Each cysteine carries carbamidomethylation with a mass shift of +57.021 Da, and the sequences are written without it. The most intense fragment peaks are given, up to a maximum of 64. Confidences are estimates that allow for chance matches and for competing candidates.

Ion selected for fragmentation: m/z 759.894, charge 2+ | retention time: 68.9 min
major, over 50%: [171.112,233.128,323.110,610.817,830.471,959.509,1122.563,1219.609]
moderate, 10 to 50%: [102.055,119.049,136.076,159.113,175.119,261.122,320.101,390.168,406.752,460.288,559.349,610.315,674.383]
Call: IGEPYEGVDVATIR [0.99]
Backbone bonds with an ion: 9 of 13
Observed mass: 1517.773 Da
Order not shown by the fragments: I1-G2, G7-V8, A11-I13
Fragment annotation: 102.055 Imm-E; 136.076 Imm-Y; 171.112 b2; 175.119 y1; 233.128 int. PY-CO; 261.122 int. PY; 460.288 y4; 559.349 y5; 610.315 y11++; 674.383 y6; 830.471 y8; 959.509 y9; 1122.563 y10; 1219.609 y11

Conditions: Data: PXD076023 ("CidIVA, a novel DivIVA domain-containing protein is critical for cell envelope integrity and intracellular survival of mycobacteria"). Protease: trypsin. The fragmentation method was HCD, and the measurements were made on orbitrap.